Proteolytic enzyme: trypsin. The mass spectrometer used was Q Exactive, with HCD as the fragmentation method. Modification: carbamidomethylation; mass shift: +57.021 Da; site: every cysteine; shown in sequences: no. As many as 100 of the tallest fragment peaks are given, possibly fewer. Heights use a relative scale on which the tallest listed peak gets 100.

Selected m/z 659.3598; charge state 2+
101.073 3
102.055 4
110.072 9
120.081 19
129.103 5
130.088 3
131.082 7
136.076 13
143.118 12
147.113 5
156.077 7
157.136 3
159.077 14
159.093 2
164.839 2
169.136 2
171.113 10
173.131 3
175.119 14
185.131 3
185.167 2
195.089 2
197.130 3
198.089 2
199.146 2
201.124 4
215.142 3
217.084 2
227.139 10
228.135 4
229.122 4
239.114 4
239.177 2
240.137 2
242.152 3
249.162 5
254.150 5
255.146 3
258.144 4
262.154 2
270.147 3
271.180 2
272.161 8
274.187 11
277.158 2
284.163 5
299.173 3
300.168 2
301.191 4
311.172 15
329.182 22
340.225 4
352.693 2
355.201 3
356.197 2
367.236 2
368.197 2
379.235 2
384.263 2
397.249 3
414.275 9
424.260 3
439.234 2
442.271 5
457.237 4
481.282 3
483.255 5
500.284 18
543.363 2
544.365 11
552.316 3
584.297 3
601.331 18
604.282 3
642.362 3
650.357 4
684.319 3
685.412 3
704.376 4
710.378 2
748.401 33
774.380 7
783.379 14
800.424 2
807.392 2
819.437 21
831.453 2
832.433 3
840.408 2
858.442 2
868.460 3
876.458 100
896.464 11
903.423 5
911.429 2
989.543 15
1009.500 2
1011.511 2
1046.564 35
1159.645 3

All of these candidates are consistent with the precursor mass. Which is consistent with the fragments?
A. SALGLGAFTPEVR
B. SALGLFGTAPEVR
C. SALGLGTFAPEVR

A
The matched b and y ions number 14 for A, 11 for B and 12 for C.

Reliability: firm
Peak annotations: 102.055: Imm-E | 120.081: Imm-F | 131.082: a2 | 143.118: internal-LG-CO | 157.136: internal-AL-CO | 159.077: b2 | 171.113: internal-LG | 175.119: y1 | 185.131: internal-AL | 228.135: internal-GLG | 242.152: internal-ALG | 254.150: b3-H2O | 272.161: b3 | 274.187: y2 | 299.173: internal-GLGA | 311.172: b4-H2O | 329.182: b4 | 414.275: a5 | 424.260: b5-H2O | 442.271: b5 | 481.282: b6-H2O | 483.255: y4-NH3 | 500.284: y4 | 552.316: b7-H2O | 601.331: y5 | 650.357: precursor-H2O^2 | 748.401: y6 | 800.424: b9-H2O | 819.437: y7 | 858.442: y8-H2O | 876.458: y8 | 989.543: y9 | 1046.564: y10 | 1159.645: y11